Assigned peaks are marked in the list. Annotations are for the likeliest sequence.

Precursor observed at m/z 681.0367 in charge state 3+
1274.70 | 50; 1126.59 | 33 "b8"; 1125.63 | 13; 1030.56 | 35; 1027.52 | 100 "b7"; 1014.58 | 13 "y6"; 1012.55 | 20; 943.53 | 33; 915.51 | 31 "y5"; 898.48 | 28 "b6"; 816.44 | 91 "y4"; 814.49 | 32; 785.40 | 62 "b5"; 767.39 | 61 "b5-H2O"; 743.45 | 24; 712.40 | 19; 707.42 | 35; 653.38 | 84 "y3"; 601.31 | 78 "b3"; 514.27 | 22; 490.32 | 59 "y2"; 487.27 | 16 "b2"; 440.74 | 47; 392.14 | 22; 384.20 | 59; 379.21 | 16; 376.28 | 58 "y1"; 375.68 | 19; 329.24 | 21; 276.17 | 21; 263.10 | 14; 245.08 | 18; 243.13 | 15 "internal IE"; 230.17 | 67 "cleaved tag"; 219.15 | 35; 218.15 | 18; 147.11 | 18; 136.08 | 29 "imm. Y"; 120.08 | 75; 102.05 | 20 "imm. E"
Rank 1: (+229.16)-EQNPSIEVVYYNK(+229.16), probability 99%
Modified residues: a TMT 6/10/11-plex tag on the N-terminus and a TMT 6/10/11-plex tag on K13
Formula: C87[13C]8H147N19[15N]2O28
Theoretical neutral mass: 2040.0934 Da
Mass error: -2.5 ppm
Matched intensity: 56%
Cleavages seen: 10 of 12
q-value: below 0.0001
Source protein: Sidoreflexin (SFXN3, A0ABI7WZG2)
Position in protein: 361-373
Measured neutral mass: 2040.088 Da

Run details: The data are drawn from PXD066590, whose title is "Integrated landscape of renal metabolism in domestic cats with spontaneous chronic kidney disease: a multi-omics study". The biological material was derived from Felis catus. Sample details: material: kidney cortex. Protein cleavage by trypsin. Measurements were performed with Orbitrap Fusion Lumos as the instrument.